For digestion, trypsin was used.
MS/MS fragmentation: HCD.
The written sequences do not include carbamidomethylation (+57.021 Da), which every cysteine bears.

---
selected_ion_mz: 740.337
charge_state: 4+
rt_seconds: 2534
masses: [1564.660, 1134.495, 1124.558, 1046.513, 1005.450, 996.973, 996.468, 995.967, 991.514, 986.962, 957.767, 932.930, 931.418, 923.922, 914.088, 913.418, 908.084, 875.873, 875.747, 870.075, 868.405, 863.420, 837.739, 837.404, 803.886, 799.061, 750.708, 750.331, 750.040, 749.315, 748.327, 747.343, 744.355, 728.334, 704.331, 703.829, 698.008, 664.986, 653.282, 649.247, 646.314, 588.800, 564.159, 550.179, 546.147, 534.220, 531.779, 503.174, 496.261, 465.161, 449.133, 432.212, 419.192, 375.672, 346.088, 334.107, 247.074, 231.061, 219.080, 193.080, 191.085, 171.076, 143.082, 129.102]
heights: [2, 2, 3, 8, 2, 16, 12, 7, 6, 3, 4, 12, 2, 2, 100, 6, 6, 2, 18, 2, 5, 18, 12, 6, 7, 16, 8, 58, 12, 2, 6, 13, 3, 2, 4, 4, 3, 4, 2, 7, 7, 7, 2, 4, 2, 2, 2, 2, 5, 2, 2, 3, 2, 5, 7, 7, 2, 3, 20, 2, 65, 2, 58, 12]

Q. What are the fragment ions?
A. 191.085 -> a2, 219.080 -> b2, 231.061 -> internal-DD, 247.074 -> internal-MD, 334.107 -> b3, 346.088 -> internal-DDD, 375.672 -> y6²⁺, 419.192 -> internal-DFGV, 432.212 -> y7²⁺, 449.133 -> b4, 496.261 -> y8²⁺, 531.779 -> y9²⁺, 546.147 -> b5-H2O, 564.159 -> b5, 588.800 -> y10²⁺, 646.314 -> y11²⁺, 653.282 -> y5, 664.986 -> y17³⁺, 698.008 -> y18³⁺, 703.829 -> y12²⁺, 704.331 -> y12²⁺ M+1, 747.343 -> y13²⁺, 750.040 -> y20³⁺, 750.331 -> y6, 799.061 -> y21³⁺, 803.886 -> y14²⁺, 837.404 -> y22³⁺, 837.739 -> y22³⁺ M+1, 863.420 -> y7, 868.405 -> y15²⁺, 875.747 -> y23³⁺, 914.088 -> y24³⁺, 923.922 -> y16-H2O²⁺, 932.930 -> y16²⁺, 957.767 -> y25³⁺, 991.514 -> y8, 996.973 -> y17²⁺, 1046.513 -> y18²⁺, 1124.558 -> y20²⁺

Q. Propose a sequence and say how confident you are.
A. SMDDDFGVVKEEISDDNAKLPCFNGR
Conf.: secure
Not ruled out: none in contention

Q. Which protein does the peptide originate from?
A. Segment polarity protein dishevelled homolog DVL-3 (DVL3, Q92997), residues 48 to 73.

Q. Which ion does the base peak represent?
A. m/z 914.088 represents y24³⁺, namely the last 24 residues (DDDFGVVKEEISDDNAKLPCFNGR), charge 3+.

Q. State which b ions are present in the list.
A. b2, b3, b4 and b5.